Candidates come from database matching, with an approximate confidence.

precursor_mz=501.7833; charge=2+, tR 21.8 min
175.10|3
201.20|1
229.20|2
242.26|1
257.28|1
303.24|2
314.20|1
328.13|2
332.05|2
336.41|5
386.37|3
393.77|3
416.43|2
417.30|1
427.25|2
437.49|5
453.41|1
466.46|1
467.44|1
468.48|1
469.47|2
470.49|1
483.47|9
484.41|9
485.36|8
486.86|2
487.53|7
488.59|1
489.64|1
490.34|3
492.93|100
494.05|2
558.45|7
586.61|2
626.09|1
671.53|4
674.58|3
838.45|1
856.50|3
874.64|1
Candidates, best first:
- ESDLAALRK | firm
Mods: none | Precursor error: +1.5 ppm | Backbone bonds with an ion: 7 of 8 | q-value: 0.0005
Explained peaks:
175.10|3 (n/a)
201.20|1 (n/a)
229.20|2 (n/a)
242.26|1 (n/a)
257.28|1 (n/a)
303.24|2 (y2)
314.20|1 (n/a)
328.13|2 (n/a)
332.05|2 (n/a)
336.41|5 (y6^2)
386.37|3 (n/a)
393.77|3 (y7^2)
416.43|2 (y3)
417.30|1 (n/a)
427.25|2 (b4-18)
437.49|5 (y8^2)
453.41|1 (n/a)
466.46|1 (n/a)
467.44|1 (n/a)
468.48|1 (n/a)
469.47|2 (n/a)
470.49|1 (n/a)
483.47|9 (n/a)
484.41|9 (n/a)
485.36|8 (n/a)
486.86|2 (n/a)
487.53|7 (y4)
488.59|1 (y4 13C)
489.64|1 (n/a)
490.34|3 (n/a)
492.93|100 (p-18^2)
494.05|2 (n/a)
558.45|7 (y5)
586.61|2 (n/a)
626.09|1 (n/a)
671.53|4 (y6)
674.58|3 (n/a)
838.45|1 (n/a)
856.50|3 (n/a)
874.64|1 (n/a)

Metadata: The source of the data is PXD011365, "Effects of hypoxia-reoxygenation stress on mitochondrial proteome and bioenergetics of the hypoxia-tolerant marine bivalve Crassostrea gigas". Organism: Magallana gigas. Experimental condition: material: gill mitochondria. Protease for the digest: trypsin. Fragmentation technique: CID. Fragment tolerance: 0.5 m/z.